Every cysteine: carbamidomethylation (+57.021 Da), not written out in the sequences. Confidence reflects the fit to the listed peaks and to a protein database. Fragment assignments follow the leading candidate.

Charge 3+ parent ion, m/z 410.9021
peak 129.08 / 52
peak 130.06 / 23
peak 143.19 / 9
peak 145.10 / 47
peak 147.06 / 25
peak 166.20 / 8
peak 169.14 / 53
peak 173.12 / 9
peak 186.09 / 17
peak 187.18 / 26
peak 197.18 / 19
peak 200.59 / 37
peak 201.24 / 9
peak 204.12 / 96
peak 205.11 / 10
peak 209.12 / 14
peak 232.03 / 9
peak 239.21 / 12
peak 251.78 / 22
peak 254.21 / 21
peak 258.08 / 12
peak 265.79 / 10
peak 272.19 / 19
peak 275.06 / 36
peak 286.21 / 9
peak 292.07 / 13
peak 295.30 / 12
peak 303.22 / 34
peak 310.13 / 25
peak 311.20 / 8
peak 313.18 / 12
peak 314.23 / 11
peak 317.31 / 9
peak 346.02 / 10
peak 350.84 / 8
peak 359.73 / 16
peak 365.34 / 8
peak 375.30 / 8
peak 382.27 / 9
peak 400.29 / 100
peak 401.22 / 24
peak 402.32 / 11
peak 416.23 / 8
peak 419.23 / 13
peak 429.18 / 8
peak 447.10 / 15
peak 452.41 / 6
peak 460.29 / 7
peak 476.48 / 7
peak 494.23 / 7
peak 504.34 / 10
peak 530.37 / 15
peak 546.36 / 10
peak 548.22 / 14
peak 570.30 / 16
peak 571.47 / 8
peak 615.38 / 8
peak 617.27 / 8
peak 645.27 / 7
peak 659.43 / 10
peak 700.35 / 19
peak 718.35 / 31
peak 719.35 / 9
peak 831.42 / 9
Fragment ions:
* 147.06 = y1+
* 204.12 = y2+
* 303.22 = y3+
* 400.29 = y4+
* 200.59 = y4++
* 570.30 = y6+
* 173.12 = b2+
* 310.13 = b3+
* 447.10 = b4+
* 548.22 = b5+
* 275.06 = b5++
* 718.35 = b7+
* 359.73 = b7++
* 831.42 = b8+
* 416.23 = b8++
* 129.08 = y1-H2O+
* 186.09 = y2-H2O+
* 382.27 = y4-H2O+
* 452.41 = y9-H2O++
* 429.18 = b4-H2O+
* 700.35 = b7-H2O+
* 350.84 = b7-H2O++
* 145.10 = a2+
* 419.23 = a4+
* 401.22 = y4+ isotope
* 719.35 = b7+ isotope
Sequence: TAHHTLGLPVGK
ID confidence: near certain
Could also be: none in contention
Formula: C55H91N17O15
Calculated monoisotopic mass: 1229.6881 Da
Precursor mass error: -2.9 ppm
Backbone bonds with an ion: 10 of 11
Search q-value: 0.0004
Protein match: NADH-cytochrome b5 reductase 1 (CYB5R1, Q9UHQ9)
Residues whose order the peaks leave open: T1-A2

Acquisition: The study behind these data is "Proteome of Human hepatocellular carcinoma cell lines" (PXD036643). Sample from Homo sapiens. The sample: run type: fraction series; strain: HCCLM3; material: cultured cells; health: hepatocellular carcinoma; medium: DMEM with 10% fetal bovine serum; extract: whole-cell lysate tryptic peptides, high-pH reversed-phase fractionated; fraction: 5. Protein cleavage by trypsin. Note that the data were acquired on Q Exactive HF with HCD fragmentation. Expect fragment mass errors of up to 0.5 m/z.